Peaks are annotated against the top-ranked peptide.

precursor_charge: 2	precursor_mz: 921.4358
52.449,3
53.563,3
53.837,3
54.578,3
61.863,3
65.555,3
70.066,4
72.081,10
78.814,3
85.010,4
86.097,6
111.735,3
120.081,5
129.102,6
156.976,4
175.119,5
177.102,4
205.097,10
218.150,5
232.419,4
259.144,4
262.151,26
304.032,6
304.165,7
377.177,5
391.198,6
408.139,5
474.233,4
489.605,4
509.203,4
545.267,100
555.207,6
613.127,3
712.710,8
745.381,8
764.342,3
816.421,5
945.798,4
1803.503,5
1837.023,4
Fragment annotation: 175.12: y1 | 262.15: y2 | 377.18: y3 | 545.27: y5 | 745.38: y7 | 816.42: y8 | 205.10: b2 | 304.17: b3 | 391.20: b4 | 474.23: b5-H2O | 177.10: a2 | 70.07: imm. P | 72.08: imm. V | 86.10: imm. L/I | 120.08: imm. F
Candidate: GFVSTNDAAYASIPADSR
Chance of being right: 0.99
Chemical formula: C79H120N22O29; Monoisotopic mass: 1840.8592 Da; Precursor error: -1.1 ppm; Explained intensity: 66%; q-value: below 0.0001; From protein: Inorganic pyrophosphatase (CNAG_02545, J9VM09); Location: 278-295; Taxon: Cryptococcus neoformans; Observed mass: 1840.857 Da; Residues the ladder does not order: G1-F2, T5-Y10, S12-I13, P14-A15

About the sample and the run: organism=Cryptococcus neoformans VNI. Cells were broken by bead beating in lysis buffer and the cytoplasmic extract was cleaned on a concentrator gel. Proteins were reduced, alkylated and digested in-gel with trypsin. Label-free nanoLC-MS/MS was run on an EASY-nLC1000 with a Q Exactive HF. Sample conditions: strain: clinical isolate 2807 (VNI); material: cytoplasmic protein extract of yeast cells; medium: minimal medium. Protein cleavage by trypsin. Measurements were performed with Q Exactive HF as the instrument.